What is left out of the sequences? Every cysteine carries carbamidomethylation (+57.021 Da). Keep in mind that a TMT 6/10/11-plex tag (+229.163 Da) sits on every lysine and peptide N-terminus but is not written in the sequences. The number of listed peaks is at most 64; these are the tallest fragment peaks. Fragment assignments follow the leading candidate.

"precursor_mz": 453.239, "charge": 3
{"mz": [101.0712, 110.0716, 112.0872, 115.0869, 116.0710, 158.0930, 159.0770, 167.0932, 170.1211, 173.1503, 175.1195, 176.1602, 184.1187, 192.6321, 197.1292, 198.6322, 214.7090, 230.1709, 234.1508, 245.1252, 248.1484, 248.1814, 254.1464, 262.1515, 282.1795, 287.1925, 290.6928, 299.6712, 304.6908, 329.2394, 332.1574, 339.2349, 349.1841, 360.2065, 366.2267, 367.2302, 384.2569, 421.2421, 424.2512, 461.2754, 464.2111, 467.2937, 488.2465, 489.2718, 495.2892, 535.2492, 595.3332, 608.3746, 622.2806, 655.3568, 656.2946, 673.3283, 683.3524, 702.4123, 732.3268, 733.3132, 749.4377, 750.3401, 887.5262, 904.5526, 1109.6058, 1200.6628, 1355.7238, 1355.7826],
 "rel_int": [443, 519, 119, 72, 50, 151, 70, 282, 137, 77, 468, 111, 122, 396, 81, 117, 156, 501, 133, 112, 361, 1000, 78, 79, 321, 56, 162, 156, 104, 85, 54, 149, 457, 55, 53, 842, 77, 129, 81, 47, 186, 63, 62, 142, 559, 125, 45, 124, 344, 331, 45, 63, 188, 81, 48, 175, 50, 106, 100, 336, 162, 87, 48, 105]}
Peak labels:
101.0712 → Q immonium
110.0716 → H immonium
112.0872 → R-NH3 immonium
158.0930 → y1-NH3
159.0770 → internal SA
175.1195 → y1
184.1187 → b1 2+
230.1709 → cleaved tag
245.1252 → y2-NH3
248.1484 → b2 2+
262.1515 → y2
304.6908 → b3 2+
332.1574 → y3-NH3
339.2349 → a1
349.1841 → y3
360.2065 → b4-NH3 2+
367.2302 → b1
464.2111 → y4
467.2937 → a2
495.2892 → b2
535.2492 → y5
608.3746 → b3
622.2806 → y6
732.3268 → y7-H2O
733.3132 → y7-NH3
750.3401 → y7
Candidates, best first:
  HQLQSADSSR (0.99)
Modified residues: only the fixed ones
Molecular formula: C52[13C]4H93N18[15N]O20
Backbone bonds with an ion: 9 of 9
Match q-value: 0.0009
From protein: Filaggrin (FLG, P20930)
Stretches of unproven order: none

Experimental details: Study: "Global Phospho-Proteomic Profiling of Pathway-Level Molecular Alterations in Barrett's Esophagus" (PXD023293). The sample analysed here came from Homo sapiens. Experimental condition: material: esophageal biopsy; multiplexed: Barrett's esophagus, paired adjacent normal and non-Barrett's control biopsies. The peptides come from proteins digested with trypsin. Instrument = Q Exactive HF-X. Peaks come from MaxQuant's processed lists, in which most multiply charged fragments are given as 1+.